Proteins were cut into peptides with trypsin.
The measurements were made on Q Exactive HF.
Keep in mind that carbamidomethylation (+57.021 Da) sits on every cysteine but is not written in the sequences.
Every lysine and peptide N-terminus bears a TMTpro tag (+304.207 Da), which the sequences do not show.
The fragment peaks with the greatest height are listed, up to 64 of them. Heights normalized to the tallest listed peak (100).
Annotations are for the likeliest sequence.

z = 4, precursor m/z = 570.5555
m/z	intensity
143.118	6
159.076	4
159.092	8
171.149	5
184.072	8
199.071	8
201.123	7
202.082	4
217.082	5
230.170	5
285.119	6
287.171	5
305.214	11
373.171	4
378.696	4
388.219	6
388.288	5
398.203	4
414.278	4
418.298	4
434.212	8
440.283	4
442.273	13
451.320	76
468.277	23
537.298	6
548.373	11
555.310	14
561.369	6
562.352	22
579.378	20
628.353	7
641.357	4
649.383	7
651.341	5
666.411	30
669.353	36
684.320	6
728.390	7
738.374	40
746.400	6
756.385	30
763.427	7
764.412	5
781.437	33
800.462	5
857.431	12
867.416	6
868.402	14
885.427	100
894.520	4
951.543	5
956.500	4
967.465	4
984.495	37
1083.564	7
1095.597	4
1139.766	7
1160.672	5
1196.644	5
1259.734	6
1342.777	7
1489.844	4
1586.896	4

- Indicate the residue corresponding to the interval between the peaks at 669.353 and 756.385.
  That is a gap of 87.032, so it matches serine (S) (residue mass 87.032).

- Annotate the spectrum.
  {"int(TG)": 159.076, "int(SN-H2O)": 184.072, "int(SE-H2O)": 199.071, "int(VT)": 201.123, "int(SN)": 202.082, "int(SE)": 217.082, "intact tag": 305.214, "int(SGLD)": 373.171, "a1+": 440.283, "y1+": 451.320, "b1+": 468.277, "b2-H2O+": 537.298, "b2+": 555.310, "y2-H2O+": 561.369, "y2-NH3+": 562.352, "y2+": 579.378, "a3+": 641.357, "y3-NH3+": 649.383, "b3-H2O+": 651.341, "y3+": 666.411, "b3+": 669.353, "a4+": 728.390, "b4-H2O+": 738.374, "b4+": 756.385, "y4-H2O+": 763.427, "y4-NH3+": 764.412, "y4+": 781.437, "a5+": 857.431, "b5-H2O+": 867.416, "b5-NH3+": 868.402, "b5+": 885.427, "y5+": 894.520, "y6+": 951.543, "a6+": 956.500, "b6-NH3+": 967.465, "b6+": 984.495, "b7+": 1083.564, "y8+": 1095.597, "y9+": 1196.644}

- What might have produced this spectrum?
  - YSNSEVVTGSGLDSQK	high, 99%